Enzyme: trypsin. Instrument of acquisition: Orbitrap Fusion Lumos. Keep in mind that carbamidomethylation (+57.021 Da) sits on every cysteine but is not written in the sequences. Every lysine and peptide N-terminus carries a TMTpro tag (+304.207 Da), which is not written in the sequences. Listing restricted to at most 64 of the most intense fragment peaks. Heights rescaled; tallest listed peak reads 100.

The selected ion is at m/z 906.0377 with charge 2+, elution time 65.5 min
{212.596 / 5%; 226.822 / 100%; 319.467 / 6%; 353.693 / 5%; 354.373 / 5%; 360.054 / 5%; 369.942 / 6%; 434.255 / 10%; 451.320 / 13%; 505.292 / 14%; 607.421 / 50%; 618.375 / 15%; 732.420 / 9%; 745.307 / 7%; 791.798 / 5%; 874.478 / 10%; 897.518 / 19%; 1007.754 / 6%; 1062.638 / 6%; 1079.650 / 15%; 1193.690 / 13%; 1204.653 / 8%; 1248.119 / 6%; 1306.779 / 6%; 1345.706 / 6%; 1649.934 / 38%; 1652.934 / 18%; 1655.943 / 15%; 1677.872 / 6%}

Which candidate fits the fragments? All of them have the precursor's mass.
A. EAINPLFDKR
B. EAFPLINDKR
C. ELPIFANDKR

A, EAINPLFDKR. b and y ions with a match: 9 for A, 6 for B and 3 for C.

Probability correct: 99%
Fragment annotation:
  607.421 y2
  1079.650 y6
  1193.690 y7
  1306.779 y8
  434.255 b1
  505.292 b2
  618.375 b3
  732.420 b4
  1204.653 b8
  897.518 p-NH3++